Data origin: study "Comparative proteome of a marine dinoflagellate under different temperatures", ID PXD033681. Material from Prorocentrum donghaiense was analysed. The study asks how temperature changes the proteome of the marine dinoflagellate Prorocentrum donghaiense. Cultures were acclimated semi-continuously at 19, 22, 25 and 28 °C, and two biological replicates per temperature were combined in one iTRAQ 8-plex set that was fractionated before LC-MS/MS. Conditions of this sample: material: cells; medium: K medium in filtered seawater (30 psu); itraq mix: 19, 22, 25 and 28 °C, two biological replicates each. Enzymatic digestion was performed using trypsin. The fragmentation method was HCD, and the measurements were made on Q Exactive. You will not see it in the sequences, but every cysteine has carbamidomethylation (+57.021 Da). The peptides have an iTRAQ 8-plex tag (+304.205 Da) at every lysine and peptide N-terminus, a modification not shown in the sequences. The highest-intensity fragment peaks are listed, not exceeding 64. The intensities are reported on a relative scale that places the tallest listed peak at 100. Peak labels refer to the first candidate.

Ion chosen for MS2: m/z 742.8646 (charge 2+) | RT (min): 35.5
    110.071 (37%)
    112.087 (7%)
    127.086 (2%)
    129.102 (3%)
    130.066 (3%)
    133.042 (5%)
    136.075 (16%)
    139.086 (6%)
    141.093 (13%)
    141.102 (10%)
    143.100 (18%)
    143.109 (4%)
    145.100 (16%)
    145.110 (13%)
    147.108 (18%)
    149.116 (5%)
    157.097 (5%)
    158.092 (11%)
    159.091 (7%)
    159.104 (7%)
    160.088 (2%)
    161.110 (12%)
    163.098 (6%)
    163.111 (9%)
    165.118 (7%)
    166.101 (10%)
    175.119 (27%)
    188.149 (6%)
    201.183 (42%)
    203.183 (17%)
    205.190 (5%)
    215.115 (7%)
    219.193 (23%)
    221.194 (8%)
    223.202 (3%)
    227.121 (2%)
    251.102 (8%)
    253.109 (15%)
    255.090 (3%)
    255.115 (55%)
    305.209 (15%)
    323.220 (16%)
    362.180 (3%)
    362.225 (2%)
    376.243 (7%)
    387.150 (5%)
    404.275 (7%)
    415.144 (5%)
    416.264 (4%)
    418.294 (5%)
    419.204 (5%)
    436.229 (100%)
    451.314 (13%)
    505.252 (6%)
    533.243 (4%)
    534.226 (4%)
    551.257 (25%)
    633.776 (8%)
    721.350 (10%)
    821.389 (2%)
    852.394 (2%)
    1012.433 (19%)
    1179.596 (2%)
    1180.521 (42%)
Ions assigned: 175.119 [y1], 436.229 [y4], 551.257 [y5], 852.394 [y8], 1012.433 [y9], 821.389 [b5], 158.092 [y1-NH3], 215.115 [y2-NH3], 362.180 [y3-NH3], 419.204 [y4-NH3], 534.226 [y5-NH3], 112.087 [imm(R-NH3)], 133.042 [imm(C(cam))], 305.209 [intact tag]
Interpretation: PACMGIN[Deamidated]GFGR
Confidence: very high
Formula: C56[13C]7H101N18[15N]O18S2
Calculated mass: 1483.7219 Da
Precursor mass error: -4.9 ppm
Matched intensity: 30%
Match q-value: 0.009
Source protein: Glyceraldehyde-3-phosphate dehydrogenase (PCOR1329_LOCUS36024, A0ABN9T6D3)
Residues: 2-12
Measured neutral mass: 1483.715 Da
Residues whose order the peaks leave open: P1-A2, M4-G5, G8-G10